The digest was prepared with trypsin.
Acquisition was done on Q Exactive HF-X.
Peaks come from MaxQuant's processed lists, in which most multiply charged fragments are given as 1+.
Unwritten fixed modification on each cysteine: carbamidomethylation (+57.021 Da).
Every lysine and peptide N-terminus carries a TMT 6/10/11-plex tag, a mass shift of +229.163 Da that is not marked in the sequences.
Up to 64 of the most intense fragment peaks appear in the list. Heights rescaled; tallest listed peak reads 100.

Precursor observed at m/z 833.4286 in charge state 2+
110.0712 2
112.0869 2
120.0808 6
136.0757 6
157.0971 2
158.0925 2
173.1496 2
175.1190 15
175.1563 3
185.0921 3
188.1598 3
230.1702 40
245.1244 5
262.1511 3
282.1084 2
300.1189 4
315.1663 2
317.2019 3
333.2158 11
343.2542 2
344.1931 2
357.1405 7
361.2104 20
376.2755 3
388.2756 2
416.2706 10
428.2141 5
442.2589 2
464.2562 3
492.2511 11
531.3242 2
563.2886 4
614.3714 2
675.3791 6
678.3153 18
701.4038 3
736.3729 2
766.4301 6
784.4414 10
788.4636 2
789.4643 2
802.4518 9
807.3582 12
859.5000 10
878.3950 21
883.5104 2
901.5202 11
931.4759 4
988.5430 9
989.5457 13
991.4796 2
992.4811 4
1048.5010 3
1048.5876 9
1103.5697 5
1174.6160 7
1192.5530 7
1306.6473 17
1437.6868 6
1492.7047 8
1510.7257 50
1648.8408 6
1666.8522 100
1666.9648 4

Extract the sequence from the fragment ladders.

Taking the precursor at m/z 833.4286 with its charge of 2+, we get a neutral mass of 1664.843 Da.

Take water plus a proton (19.018) as the start and read the y series from the C-terminus:
y1 175.1190: +156.1012 = R
y2 262.1511: +87.0321 = S
y? 531.3242: +269.1731 = perhaps L/I + R (order unknown)
y? 675.3791: +144.0549 = perhaps G + S (order unknown)
y? 788.4636: +113.0845 = L/I
y? 859.5000: +71.0364 = A
y? 988.5430: +129.0430 = E
y? 1103.5697: +115.0267 = D
y? 1174.6160: +71.0463 = A
Going from the last y ion to the whole peptide (MH+): 491.23 = perhaps D + M(+15.99), or M + M, after taking off the terminal +229.16 (order unknown)

b-ion series, N-terminus onward, starting at 1.007 (a proton):
b1 361.2104: +360.2031 = M with the terminal +229.16
b2 492.2511: +131.0407 = M
b3 563.2886: +71.0375 = A
b4 678.3153: +115.0267 = D
b5 807.3582: +129.0429 = E
b6 878.3950: +71.0368 = A
b7 991.4796: +113.0846 = L/I
b8 1048.5010: +57.0214 = G
b10 1192.5530: +144.0520 = perhaps G + S (order unknown)

Between the cleavages of b 1048.5010 and y 531.3242, by the precursor mass: 87.03 = S
Between the cleavages of b 1192.5530 and y 531.3242, by the precursor mass: 57.02 = G
Between the cleavages of b 1192.5530 and y 262.1511, by the precursor mass: 212.15 = perhaps L/I + V (order unknown)

The steps fix MMADEALGSG[gap 212.15]SR, where a mass stands for residues that they leave open. L = Leu or Ile.

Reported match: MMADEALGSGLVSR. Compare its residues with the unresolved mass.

The gap of 212.15 is LV, calculated 212.152.
Peptide mass: 1664.843 Da (calculated).

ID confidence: 0.99
Peak identities: immonium R-NH3 (112.0869), y1-NH3 (158.0925), y1 (175.1190), whole tag (230.1702), y2-NH3 (245.1244), y2 (262.1511), internal LGSG (315.1663), a1 (333.2158), y3-NH3 (344.1931), b1 (361.2104), a2 (464.2562), b2 (492.2511), y5 (531.3242), b3 (563.2886), y7 (675.3791), b4 (678.3153), y8 (788.4636), b5 (807.3582), y9 (859.5000), b6 (878.3950), y10 (988.5430), b7 (991.4796), b8 (1048.5010), y11 (1103.5697), y12 (1174.6160), b10 (1192.5530)